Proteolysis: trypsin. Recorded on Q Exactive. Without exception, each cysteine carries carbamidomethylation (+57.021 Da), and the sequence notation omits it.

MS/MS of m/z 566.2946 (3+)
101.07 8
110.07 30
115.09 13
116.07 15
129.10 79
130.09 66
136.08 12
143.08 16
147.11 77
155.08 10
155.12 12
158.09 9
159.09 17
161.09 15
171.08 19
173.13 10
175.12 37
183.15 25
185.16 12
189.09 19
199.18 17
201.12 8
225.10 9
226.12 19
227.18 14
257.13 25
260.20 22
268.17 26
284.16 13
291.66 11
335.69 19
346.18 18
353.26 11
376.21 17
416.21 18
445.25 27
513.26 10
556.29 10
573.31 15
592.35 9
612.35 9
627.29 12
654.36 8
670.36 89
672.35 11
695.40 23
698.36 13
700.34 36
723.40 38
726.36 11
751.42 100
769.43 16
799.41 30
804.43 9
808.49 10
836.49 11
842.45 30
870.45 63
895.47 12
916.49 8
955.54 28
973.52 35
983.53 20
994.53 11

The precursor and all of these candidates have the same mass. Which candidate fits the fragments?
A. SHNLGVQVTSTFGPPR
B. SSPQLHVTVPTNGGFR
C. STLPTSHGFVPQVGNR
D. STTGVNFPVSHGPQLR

C - STLPTSHGFVPQVGNR. Matched b and y fragment ions: 3 for A, 2 for B, 11 for C and 2 for D.

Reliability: firm
Ion assignments: imm Q 101.07 | imm H 110.07 | y(1)-17 158.09 | a(2) 161.09 | b(2)-18 171.08 | y(1) 175.12 | b(2) 189.09 | b(3)-18 284.16 | y(6)^2+ 335.69 | y(3) 346.18 | y(4) 445.25 | y(5)-17 556.29 | y(5) 573.31 | int PTSHGF 627.29 | y(6) 670.36 | y(13)^2+ 698.36 | y(7) 769.43 | y(8) 916.49 | y(9) 973.52